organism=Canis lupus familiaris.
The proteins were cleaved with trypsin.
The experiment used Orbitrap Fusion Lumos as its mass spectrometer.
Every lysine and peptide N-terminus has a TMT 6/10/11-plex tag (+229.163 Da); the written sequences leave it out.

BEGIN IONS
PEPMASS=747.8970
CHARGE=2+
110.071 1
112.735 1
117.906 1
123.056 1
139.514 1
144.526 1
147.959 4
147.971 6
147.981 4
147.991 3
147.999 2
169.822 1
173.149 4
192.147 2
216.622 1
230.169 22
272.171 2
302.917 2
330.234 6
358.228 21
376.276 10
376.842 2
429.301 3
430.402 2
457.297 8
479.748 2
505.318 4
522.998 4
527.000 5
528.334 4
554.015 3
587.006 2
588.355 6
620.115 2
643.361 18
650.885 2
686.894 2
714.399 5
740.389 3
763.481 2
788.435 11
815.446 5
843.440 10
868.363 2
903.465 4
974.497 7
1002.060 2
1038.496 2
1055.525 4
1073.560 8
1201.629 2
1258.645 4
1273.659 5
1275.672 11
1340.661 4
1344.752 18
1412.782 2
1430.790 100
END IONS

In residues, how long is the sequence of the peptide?
Length: 9 residues.

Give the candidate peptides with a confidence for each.
QVADAEM[+15.9949]EK, 0.99

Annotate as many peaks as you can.
y1 +K at 376.276 | y2 +E at 505.318 | y7 at 1038.496 | b1 +Q at 358.228 | b2 +V at 457.297 | b3 +A at 528.334 | b4 +D at 643.361 | b5 +A at 714.399 | b6 +E at 843.440 | y3-CH4SO at 588.355 | y5-CH4SO at 788.435 | y6-CH4SO at 903.465 | y7-CH4SO at 974.497 | y8-CH4SO at 1073.560 | b8-CH4SO at 1055.525 | a1 at 330.234 | a2 at 429.301 | a6 at 815.446 | intact tag at 230.169